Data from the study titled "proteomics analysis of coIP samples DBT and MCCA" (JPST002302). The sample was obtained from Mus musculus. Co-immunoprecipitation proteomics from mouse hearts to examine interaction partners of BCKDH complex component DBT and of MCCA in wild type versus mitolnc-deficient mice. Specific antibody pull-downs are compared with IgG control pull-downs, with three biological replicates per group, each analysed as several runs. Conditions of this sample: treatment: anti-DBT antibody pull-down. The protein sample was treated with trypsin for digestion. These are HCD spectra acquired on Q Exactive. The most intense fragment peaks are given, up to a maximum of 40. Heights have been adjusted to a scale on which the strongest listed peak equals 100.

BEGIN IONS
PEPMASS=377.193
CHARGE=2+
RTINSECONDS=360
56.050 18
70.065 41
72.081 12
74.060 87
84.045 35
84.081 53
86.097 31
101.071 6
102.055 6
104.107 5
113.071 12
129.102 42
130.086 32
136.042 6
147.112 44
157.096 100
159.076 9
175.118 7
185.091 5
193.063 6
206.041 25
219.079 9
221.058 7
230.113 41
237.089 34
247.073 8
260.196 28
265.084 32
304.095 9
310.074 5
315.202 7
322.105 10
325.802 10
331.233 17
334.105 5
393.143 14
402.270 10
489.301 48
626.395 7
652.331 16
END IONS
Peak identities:
74.060 → a1
84.081 → imm. K-NH3
86.097 → imm. L/I
129.102 → y1-H2O
130.086 → y1-NH3
147.112 → y1
159.076 → internal SA
230.113 → internal SAA
237.089 → a2
247.073 → b2-H2O
260.196 → y2
265.084 → b2
304.095 → internal M(diox)SA-H2O
322.105 → internal M(diox)SA
331.233 → y3
334.105 → b3-H2O
393.143 → internal M(diox)SAA
402.270 → y4
489.301 → y5
652.331 → y6
Putative IDs:
#1 TM(diox)SAALK - 90%
Chemical formula: C30H56N8O12S
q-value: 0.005
Organism: Mus musculus
Neutral mass: 752.371 Da